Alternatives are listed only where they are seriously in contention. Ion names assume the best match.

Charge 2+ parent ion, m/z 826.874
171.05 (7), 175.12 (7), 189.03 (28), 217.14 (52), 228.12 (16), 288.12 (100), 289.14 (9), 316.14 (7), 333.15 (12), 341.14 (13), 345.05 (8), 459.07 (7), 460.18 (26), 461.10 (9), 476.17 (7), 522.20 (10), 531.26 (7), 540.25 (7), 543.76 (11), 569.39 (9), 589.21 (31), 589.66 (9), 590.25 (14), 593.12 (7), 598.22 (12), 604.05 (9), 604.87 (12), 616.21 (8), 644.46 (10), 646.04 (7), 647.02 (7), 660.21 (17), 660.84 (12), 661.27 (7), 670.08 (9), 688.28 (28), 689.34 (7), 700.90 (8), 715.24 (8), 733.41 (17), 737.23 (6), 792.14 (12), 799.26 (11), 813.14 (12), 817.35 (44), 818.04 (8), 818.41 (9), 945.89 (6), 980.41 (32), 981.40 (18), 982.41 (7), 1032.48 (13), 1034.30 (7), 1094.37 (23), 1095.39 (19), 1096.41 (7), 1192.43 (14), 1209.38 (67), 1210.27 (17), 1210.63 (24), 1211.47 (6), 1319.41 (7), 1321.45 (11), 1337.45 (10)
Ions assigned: y1 = 175.12 | y4 = 460.18 | y5 = 589.21 | y6 = 688.28 | y7 = 817.35 | y8 = 980.41 | y9 = 1095.39 | y10 = 1209.38 | y11 = 1337.45 | b2 = 217.14 | b3 = 316.14 | y7-H2O = 799.26 | y10-NH3 = 1192.43 | y11-H2O = 1319.41 | y11-H2O^2+ = 660.21 | b5-H2O = 540.25 | a2 = 189.03 | y2 or a3 = 288.12 | prec-H2O^2+ = 818.04 | y4 iso1 = 461.10 | y6 iso1 = 689.34 | y8 iso1 = 981.40 | y9 iso1 = 1096.41 | y10 iso1 = 1210.27
Suggested sequence: SEVQNN[+0.9840]YEVEGDLR
Assignment confidence: 60%
Lower-ranked matches: SEVQN[+0.9840]NYEVEGDLR (30%)
Species: Trichodesmium erythraeum | Precursor neutral mass: 1651.733 Da

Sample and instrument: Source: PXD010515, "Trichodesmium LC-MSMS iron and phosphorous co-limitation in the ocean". The origin of the sample is Trichodesmium erythraeum IMS101. Digestion enzyme: trypsin. Instrument of acquisition: Orbitrap Fusion. Low-resolution MS/MS; allow 0.5 m/z on fragment masses.